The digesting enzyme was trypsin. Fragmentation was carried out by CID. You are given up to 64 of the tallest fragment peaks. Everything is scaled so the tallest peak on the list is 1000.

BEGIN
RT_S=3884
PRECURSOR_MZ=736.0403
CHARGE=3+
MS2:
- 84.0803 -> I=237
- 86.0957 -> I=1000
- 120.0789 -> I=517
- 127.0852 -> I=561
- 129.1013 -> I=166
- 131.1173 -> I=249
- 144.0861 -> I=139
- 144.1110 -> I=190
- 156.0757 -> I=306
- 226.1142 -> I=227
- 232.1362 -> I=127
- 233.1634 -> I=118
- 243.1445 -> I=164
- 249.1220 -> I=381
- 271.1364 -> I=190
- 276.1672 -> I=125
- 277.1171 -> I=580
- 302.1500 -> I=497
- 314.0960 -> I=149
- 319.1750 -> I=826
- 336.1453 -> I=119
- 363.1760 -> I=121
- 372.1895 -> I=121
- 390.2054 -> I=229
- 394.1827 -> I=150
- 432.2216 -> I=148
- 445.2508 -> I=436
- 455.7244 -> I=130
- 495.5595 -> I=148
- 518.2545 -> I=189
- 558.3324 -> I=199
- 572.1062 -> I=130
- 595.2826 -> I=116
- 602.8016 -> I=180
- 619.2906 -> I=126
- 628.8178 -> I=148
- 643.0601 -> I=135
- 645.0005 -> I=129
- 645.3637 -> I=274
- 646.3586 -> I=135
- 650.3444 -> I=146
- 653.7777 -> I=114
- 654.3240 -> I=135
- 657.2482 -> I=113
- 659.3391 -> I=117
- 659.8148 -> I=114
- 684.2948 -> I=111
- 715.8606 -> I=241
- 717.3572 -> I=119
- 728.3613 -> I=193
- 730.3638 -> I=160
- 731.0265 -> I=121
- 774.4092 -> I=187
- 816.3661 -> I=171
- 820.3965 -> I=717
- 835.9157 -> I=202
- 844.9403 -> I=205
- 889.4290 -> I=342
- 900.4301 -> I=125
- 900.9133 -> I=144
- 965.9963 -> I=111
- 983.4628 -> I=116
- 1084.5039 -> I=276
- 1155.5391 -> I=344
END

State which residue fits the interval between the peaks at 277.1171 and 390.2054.
The residue mass of leucine or isoleucine (L/I) is 113.0841, which matches the gap of 113.0883.

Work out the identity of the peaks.
445.2508 (y4), 558.3324 (y5 +I), 645.3637 (y6 +S), 774.4092 (y7 +E), 889.4290 (y8 +D), 844.9403 (y15^2), 277.1171 (b2 +EF), 390.2054 (b3 +I), 518.2545 (b4 +Q), 602.8016 (b10^2), 659.3391 (b11^2 +I), 835.9157 (y15-H2O^2), 900.4301 (y16-NH3^2), 372.1895 (b3-H2O), 650.3444 (b11-H2O^2), 816.3661 (b14-NH3^2), 249.1220 (a2), 730.3638 (p-NH3^3), 84.0803 (immonium K-NH3), 86.0957 (immonium L/I), 120.0789 (immonium F)

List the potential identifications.
EFIQSVNKEEIDESIGNVR (0.99)

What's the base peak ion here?
mz=86.0957; ion=immonium L/I; description=the immonium ion of leucine or isoleucine